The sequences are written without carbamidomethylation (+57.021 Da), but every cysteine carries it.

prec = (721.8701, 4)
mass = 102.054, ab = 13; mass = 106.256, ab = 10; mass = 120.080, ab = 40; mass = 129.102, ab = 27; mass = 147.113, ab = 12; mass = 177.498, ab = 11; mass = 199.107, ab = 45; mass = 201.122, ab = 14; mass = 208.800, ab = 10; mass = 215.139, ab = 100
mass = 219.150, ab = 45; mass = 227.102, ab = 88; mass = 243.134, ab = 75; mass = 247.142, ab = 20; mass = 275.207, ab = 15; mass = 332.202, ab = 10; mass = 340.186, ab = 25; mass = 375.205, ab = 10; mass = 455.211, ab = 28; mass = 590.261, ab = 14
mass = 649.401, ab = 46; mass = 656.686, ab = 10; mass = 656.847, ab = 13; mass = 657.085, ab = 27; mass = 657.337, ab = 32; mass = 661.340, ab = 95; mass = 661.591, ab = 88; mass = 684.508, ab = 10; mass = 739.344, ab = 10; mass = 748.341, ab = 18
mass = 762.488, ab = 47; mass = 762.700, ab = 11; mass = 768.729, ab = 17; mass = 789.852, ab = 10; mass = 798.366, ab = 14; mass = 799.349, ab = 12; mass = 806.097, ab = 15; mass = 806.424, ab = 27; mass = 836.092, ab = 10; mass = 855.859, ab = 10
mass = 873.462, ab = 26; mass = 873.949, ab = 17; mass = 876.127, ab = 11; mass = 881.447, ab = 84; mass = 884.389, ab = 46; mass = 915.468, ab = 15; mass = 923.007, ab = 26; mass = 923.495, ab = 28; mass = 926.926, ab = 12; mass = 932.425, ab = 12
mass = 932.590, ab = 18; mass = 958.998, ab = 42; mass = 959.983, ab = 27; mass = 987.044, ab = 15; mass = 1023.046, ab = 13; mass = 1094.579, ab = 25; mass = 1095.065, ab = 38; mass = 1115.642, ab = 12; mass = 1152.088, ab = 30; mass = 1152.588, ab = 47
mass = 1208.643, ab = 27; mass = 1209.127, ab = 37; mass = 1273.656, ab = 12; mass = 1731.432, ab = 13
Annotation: 873.462 y(16)^2, 1094.579 y(21)^2, 1152.088 y(22)^2, 1208.643 y(23)^2, 806.097 y(23)^3, 881.447 y(25)^3, 661.340 y(25)^4, 243.134 b(2), 340.186 b(3), 215.139 a(2), 375.205 int(INF), 102.054 immonium E, 120.080 immonium F, 661.591 y(25)^4 isotope, 1152.588 y(22)^2 isotope
Interpretation: IEPELDGSAQVTSHDASTNGLINFIKQ
Probability: 60%

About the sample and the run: The sample was taken from Homo sapiens. Protein extracts digested with trypsin, each sample separated into about 24 fractions, analysed by nanoLC-MS/MS on LTQ Orbitrap Velos or LTQ Orbitrap Elite. Dissociation method: HCD.